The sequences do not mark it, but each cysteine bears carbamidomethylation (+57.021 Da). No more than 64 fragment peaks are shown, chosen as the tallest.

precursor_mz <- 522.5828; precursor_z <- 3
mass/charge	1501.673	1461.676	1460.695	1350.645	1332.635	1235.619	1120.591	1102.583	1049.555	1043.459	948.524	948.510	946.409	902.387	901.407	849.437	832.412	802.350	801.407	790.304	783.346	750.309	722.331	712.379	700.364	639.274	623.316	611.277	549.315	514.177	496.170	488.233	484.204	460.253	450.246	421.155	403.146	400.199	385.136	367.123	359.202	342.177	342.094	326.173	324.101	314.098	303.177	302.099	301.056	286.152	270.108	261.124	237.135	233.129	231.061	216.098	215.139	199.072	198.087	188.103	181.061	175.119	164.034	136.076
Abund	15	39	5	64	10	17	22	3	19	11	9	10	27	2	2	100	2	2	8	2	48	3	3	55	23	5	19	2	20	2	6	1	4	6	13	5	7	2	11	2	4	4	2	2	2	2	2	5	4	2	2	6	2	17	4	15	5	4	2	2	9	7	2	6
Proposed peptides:
  SQDDATVHYVFQR - 0.99
Elemental formula: C68H100N20O23 | Precursor error: -0.3 ppm | Matched intensity: 61% | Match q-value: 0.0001 | Precursor neutral mass: 1564.727 Da | Residues the ladder does not order: S1-Q2
Fragment ions: y(6) (849.437), y(11) (1350.645), y(5) (712.379), y(12)-NH3 (1461.676), y(9) (1120.591), y(4) (549.315), y(8) (1049.555), y(10) (1235.619), b(2) (216.098), y(3) (450.246), y(7) (948.510), y(11)-H2O (1332.635), y(1) (175.119), int DDAT (403.146), imm(Y) (136.076), y(12)-H2O (1460.695), int DDA (302.099), b(2)-NH3 (199.072), int DD (231.061), y(9)-H2O (1102.583), y(2) (303.177), y(6)-NH3 (832.412), int VH (237.135), b(3)-NH3 (314.098), int VHY (400.199), a(2) (188.103), b(2)-H2O (198.087), y(2)-NH3 (286.152)

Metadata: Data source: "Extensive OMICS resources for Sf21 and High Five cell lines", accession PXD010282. Species listed for the study: Spodoptera frugiperda and Trichoplusia ni. Experimental condition: strain: High Five; material: cells; extract: tryptic peptides, high pH reversed-phase prefractionated; method: MaxQuant Andromeda peak list, HCD FTMS. For digestion, trypsin was used. Charge deconvolution was applied to those fragments whose charge was readable.